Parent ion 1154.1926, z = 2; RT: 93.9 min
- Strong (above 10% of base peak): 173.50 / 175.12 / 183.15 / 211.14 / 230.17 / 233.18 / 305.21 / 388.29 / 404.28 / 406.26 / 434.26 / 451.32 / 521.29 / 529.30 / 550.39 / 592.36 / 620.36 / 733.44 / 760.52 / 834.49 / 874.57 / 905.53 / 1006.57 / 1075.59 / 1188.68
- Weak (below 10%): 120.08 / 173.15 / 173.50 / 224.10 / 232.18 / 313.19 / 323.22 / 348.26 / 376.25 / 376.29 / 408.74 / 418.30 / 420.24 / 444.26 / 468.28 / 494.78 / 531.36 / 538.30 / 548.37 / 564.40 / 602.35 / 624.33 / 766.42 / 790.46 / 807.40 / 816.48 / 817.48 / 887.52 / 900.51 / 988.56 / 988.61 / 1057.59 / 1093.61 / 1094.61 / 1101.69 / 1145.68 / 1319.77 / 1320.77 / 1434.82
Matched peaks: y1 +K(+304.21) (451.32), y2 +V (550.39), y4 +PI (760.52), y5 +N (874.57), y6 +N (988.61), y7 +L (1101.69), b1 +(+304.21)-E (434.26), b2 +S (521.29), b3 +V (620.36), b4 +L (733.44), b5 +T (834.49), b6 +A (905.53), b7 +T (1006.57), b8 +S (1093.61), b10 +IL (1319.77), b3-H2O (602.35), b5-H2O (816.48), b6-H2O (887.52), b7-H2O (988.56), b8-H2O (1075.59), b9-H2O (1188.68), a1 (406.26), a3 (592.36), precursor-NH3(2+) (1145.68), int PI-CO (183.15), int PI (211.14), cleaved tag (305.21), b8 M+1 (1094.61), b10 M+1 (1320.77)
Putative IDs: {"(+304.21)-ESVLTATSILNNPIVK(+304.21)": "very high"}
Modified residues: a TMTpro tag on the N-terminus and a TMTpro tag on K16; Chemical formula: C91[13C]14H181N21[15N]4O31; Calculated monoisotopic mass: 2306.3706 Da; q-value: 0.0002; Precursor neutral mass: 2306.371 Da; Residues the ladder does not order: P13-I14

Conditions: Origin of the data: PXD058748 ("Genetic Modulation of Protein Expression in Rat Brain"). Organism: Rattus norvegicus. Sample details: material: whole brain. Proteolysis was carried out with trypsin. Spectra were acquired by HCD fragmentation; the instrument was Orbitrap Fusion.